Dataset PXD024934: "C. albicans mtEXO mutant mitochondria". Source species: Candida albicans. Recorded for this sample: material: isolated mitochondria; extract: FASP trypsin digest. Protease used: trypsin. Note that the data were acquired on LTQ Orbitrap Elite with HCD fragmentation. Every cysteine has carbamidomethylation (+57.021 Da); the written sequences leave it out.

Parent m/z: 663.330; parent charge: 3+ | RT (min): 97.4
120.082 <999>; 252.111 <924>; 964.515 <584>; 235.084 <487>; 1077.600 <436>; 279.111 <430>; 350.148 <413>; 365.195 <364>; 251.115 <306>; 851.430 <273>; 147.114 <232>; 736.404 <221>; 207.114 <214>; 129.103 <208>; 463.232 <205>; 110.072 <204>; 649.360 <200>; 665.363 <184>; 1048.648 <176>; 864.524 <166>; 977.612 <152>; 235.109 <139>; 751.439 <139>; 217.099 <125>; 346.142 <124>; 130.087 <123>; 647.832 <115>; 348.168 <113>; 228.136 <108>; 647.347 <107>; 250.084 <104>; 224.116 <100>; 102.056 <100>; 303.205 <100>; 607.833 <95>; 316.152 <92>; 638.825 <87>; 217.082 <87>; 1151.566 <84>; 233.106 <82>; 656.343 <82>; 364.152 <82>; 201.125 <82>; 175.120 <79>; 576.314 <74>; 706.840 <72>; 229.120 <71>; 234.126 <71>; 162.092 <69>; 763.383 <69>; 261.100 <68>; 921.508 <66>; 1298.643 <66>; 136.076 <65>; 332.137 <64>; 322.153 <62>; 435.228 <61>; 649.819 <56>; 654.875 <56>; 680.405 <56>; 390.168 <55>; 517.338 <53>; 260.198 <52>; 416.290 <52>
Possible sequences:
* FSEVLNFDDSGKPEYLK (near certain)
Calculated monoisotopic mass: 1986.9575 Da | Explained intensity: 29% | Cleavages seen: 10 of 16 | Source protein: Peroxisomal hydratase-dehydrogenase-epimerase (FOX2, A0A1D8PJ13) | Residues: 271-287
Annotated peaks: 102.056 [imm. E], 120.082 [imm. F], 129.103 [y1-H2O], 130.087 [y1-NH3], 136.076 [imm. Y], 147.114 [y1], 207.114 [a2], 217.099 [b2-H2O], 235.109 [b2], 260.198 [y2], 316.152 [internal-SEV], 346.142 [b3-H2O], 364.152 [b3], 390.168 [internal-PEY], 649.360 [y5], 649.819 [y11++], 706.840 [y12++], 763.383 [y13++], 921.508 [y8], 1151.566 [y10], 1298.643 [y11]